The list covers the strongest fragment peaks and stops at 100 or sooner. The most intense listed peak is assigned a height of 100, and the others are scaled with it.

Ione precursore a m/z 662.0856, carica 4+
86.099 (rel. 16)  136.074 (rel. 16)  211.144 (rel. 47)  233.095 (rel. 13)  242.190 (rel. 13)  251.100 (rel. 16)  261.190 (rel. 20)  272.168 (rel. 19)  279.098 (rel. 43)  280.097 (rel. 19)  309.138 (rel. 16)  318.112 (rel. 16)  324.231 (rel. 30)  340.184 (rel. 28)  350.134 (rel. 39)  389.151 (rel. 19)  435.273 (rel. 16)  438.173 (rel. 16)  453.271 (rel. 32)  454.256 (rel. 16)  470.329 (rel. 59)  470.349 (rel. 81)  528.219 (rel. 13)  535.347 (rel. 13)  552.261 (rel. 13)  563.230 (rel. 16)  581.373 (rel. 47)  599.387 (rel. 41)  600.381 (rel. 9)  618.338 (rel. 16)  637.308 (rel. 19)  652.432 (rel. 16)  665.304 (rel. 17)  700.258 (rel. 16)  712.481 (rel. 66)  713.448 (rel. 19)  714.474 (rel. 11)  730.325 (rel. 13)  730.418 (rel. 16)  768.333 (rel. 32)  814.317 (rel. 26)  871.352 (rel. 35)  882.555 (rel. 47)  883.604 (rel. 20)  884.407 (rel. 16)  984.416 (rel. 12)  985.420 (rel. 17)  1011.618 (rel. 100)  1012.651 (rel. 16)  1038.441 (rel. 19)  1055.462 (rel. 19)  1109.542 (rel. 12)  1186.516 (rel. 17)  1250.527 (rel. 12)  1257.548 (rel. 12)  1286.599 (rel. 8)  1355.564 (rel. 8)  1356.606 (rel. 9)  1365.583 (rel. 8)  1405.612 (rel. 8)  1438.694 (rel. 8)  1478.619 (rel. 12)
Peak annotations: 86.099 immonium L/I | 136.074 immonium Y | 242.190 y2-H2O | 251.100 a2 | 279.098 b2 | 280.097 b2+i | 309.138 internal-GNH | 318.112 internal-DAM | 324.231 internal-PLL | 350.134 b3 | 389.151 internal-DAMA | 438.173 internal-GNHE | 453.271 internal-LIEP | 470.329 y4 | 528.219 internal-NHEF | 581.373 y5-H2O | 599.387 y5 | 600.381 y5+i | 637.308 a6 | 665.304 b6 | 712.481 y6 | 768.333 b14^2 | 882.555 y8 | 1011.618 y9 | 1478.619 b13
Matches:
- YDAMALGNHEFDNGVEGLIEPLLK | very likely
Elemental formula: C118H181N29O38S | Monoisotopic mass: 2644.2843 Da | Intensity explained: 53% | Backbone bonds with an ion: 10 of 23 | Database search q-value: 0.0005 | Protein's organism: Homo sapiens | Residues the ladder does not order: Y1-D2, M4-L6, G7-N13, G17-L18, P21-K24

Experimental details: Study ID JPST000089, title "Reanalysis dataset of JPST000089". Sampled organism(s): Homo sapiens. The sample: strain: TIG-120; material: dermal fibroblast cells. Protease used: trypsin. Instrument | TripleTOF 5600.